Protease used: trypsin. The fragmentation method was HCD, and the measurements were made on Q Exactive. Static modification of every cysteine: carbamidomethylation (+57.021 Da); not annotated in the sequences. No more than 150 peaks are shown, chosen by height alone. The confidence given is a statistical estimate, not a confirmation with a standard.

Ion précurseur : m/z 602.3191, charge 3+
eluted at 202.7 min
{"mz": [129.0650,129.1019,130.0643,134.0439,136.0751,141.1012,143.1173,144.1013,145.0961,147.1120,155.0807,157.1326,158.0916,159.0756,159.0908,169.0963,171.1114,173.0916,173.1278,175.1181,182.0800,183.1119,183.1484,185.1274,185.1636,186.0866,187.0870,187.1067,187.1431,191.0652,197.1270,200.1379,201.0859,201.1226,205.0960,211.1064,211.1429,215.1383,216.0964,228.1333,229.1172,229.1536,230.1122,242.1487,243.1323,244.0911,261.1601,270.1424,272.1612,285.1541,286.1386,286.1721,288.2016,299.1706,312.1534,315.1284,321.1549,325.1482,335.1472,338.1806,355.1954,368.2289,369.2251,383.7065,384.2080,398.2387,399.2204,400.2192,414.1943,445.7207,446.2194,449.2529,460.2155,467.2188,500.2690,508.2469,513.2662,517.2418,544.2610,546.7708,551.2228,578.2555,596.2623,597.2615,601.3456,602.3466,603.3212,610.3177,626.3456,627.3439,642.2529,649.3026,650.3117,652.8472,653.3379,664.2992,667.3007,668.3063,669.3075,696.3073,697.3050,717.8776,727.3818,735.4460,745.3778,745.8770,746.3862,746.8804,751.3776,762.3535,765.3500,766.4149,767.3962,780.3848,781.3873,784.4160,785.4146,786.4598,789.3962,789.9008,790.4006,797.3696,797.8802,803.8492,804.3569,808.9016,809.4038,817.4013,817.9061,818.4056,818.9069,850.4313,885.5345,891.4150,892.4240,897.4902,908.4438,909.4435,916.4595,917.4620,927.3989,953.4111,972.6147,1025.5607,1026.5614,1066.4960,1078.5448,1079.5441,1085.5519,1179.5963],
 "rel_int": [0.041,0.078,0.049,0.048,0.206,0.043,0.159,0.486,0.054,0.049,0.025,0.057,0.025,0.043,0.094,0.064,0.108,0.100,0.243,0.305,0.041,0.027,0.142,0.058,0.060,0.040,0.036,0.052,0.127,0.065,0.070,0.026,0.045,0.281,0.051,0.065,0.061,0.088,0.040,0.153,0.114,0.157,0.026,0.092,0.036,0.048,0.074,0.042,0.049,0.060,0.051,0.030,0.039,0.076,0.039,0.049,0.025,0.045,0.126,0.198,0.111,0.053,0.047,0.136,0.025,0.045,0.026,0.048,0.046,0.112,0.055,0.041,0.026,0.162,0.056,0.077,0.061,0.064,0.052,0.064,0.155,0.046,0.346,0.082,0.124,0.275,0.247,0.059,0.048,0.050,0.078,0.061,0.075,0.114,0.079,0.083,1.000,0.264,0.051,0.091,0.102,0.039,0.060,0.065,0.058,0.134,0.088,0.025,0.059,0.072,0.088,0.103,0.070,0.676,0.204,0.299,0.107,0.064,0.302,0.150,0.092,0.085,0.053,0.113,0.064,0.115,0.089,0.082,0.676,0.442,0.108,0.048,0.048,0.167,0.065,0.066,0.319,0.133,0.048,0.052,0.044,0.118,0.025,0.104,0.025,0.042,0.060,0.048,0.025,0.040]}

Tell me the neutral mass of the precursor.
Using (m/z − 1.00728) × 3, the mass is 1803.935 Da.

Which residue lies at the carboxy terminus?
Arginine, R.

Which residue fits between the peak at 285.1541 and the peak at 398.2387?
A gap of 113.0846 fits leucine or isoleucine (L/I), residue mass 113.0841.

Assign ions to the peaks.
Y immonium = 136.0751, y1-NH3 = 158.0916, y1 = 175.1181, a2 = 200.1379, b2-NH3 = 211.1064, b2 = 228.1333, int. LTG = 272.1612, b3 = 285.1541, int. GLD = 286.1386, int. QGL = 299.1706, y2-NH3 = 321.1549, y5-H2O^2 = 325.1482, y2 = 338.1806, b4 = 398.2387, int. GLDL = 399.2204, int. TGLQ = 400.2192, int. QGLD = 414.1943, y7-H2O^2 = 445.7207, y7-H2O^2 M+1 = 446.2194, y3 = 467.2188, b5 = 513.2662, y4-H2O = 578.2555, y4 = 596.2623, y4 M+1 = 597.2615, b6 = 626.3456, y5 = 667.3007, y5 M+1 = 668.3063, y5 M+2 = 669.3075, b8-H2O = 766.4149, b8-NH3 = 767.3962, y6 = 780.3848, y6 M+1 = 781.3873, b8 = 784.4160, b8 M+1 = 785.4146, y7-NH3 = 891.4150, y7-NH3 M+1 = 892.4240, b9 = 897.4902, y7 = 908.4438, y7 M+1 = 909.4435, b10 = 1025.5607, b10 M+1 = 1026.5614, y9 = 1078.5448, y9 M+1 = 1079.5441, y10 = 1179.5963

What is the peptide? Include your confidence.
VQGLDLTGLQIAEEYR (prob. 99%)

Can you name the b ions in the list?
b2, b3, b4, b5, b6, b8, b9 and b10.